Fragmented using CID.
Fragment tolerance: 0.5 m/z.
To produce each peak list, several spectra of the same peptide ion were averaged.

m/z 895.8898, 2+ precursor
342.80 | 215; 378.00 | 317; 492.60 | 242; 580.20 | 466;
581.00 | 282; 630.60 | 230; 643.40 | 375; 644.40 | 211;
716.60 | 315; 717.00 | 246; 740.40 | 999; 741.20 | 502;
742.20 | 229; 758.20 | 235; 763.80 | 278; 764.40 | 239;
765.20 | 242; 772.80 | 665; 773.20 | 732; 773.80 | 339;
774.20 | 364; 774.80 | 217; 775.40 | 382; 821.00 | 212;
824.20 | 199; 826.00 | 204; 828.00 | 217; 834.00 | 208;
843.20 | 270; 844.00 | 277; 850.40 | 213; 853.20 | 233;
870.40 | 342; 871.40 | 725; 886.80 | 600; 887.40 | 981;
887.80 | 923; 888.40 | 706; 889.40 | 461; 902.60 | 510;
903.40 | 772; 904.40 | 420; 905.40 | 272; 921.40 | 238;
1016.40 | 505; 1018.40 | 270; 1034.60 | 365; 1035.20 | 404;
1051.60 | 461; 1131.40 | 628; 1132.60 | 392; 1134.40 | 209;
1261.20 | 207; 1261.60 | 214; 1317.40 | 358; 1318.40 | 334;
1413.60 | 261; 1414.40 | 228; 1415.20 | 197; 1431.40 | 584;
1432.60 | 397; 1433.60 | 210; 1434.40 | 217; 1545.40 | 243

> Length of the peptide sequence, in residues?
The peptide is 15 residues long.

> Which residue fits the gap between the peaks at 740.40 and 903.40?
Observed 163.00, residue mass 163.06, matched to tyrosine (Y).

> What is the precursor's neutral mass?
Applying (m/z − 1.00728) × 2 yields 1789.765 Da.

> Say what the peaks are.
378.00 = y(3) +C[Carbamidomethyl]AK, 580.20 = y(5) +SD, 740.40 = y(6) +C[Carbamidomethyl], 903.40 = y(7) +Y, 1016.40 = y(8) +I, 1131.40 = y(9) +D, 630.60 = y(10)^2 +E, 1317.40 = y(11) +G, 1431.40 = y(12) +N, 716.60 = y(12)^2, 773.20 = y(13)^2 +I, 775.40 = b(7), 1051.60 = b(9) +IY, 1413.60 = b(12) +C[Carbamidomethyl]SD, 758.20 = b(7)-NH3, 870.40 = b(8)-H2O, 886.80 = precursor-H2O^2, 904.40 = y(7) M+1, 1132.60 = y(9) M+1, 1318.40 = y(11) M+1, 1414.40 = b(12) M+1, 1432.60 = y(12) M+1

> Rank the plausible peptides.
FVINGEDIYC[Carbamidomethyl]SDC[Carbamidomethyl]AK (0.99)